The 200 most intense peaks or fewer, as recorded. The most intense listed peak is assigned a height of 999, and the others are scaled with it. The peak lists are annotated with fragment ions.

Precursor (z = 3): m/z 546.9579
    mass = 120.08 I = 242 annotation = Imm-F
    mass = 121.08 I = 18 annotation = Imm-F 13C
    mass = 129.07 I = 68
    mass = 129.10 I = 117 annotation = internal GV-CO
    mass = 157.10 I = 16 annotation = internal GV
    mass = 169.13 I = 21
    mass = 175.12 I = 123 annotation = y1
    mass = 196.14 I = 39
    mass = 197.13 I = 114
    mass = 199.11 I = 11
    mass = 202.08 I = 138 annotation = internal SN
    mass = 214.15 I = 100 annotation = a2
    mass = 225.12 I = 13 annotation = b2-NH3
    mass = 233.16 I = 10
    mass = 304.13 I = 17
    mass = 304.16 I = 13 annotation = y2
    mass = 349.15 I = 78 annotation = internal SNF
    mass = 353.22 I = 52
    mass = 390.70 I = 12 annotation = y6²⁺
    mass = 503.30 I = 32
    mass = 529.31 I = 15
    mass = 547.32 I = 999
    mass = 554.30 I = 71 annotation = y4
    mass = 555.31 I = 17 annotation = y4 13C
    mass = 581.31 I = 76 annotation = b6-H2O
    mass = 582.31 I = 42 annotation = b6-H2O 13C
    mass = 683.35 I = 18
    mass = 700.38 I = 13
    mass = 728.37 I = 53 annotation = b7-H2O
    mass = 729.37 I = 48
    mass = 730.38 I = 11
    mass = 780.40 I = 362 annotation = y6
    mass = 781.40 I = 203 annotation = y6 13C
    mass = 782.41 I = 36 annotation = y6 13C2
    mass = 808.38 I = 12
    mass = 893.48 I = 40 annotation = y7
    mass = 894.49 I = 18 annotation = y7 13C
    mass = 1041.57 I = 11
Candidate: QIGVSNFLPEHLER
Chance of being right: 0.90
Other contenders: -
Modified residues: none
Matched intensity: 55%
Backbone bonds with an ion: 5 of 13
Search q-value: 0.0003
Neutral mass: 1637.852 Da

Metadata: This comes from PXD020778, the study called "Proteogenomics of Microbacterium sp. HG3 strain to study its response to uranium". The biological source of the sample is Microbacterium sp. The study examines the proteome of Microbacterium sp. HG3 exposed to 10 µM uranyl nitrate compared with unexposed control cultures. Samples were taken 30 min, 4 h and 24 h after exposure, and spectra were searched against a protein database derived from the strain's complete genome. Conditions of this sample: strain: HG3. enzyme=trypsin. What were the spectra measured on? Q Exactive HF.